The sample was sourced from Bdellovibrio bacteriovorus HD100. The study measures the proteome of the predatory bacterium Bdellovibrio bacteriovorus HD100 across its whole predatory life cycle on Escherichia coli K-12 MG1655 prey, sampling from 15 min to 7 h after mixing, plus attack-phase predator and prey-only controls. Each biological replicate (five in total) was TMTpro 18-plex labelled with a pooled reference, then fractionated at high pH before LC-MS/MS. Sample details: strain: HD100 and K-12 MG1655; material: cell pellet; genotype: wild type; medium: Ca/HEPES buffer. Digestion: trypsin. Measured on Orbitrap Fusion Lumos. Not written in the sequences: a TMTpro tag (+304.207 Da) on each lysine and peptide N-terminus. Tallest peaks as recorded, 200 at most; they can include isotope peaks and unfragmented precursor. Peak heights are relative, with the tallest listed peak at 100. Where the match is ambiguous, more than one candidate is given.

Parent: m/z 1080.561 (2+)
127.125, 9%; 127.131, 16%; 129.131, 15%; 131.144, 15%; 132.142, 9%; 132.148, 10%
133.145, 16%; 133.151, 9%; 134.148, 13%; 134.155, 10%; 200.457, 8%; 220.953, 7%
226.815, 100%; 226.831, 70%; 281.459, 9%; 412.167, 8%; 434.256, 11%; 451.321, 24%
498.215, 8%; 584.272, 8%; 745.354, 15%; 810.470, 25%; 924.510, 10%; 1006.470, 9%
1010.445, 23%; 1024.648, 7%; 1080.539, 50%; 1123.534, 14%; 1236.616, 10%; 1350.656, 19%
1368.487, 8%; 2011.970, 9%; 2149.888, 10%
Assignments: y1 = 451.321; y4 = 810.470; y5 = 924.510; b1 = 434.256; b6 = 1010.445; b7 = 1123.534; b8 = 1236.616; b9 = 1350.656; reporter = 127.125; reporter = 127.131; reporter = 129.131; reporter = 131.144; reporter = 132.142; reporter = 132.148; reporter = 133.145; reporter = 133.151; reporter = 134.148; reporter = 134.155
Top candidate: EEMNSDLLNPFDK
Conf.: 0.99
PTMs: only the fixed ones
Chemical formula: C82[13C]14H152N18[15N]4O31S
Monoisotopic mass: 2159.1066 Da
Protein: HD-GYP hydrolase domain containing protein (Bd2325, Q6MKR0)
Protein's organism: Bdellovibrio bacteriovorus
Residues whose order the peaks leave open: E2-D6, P10-D12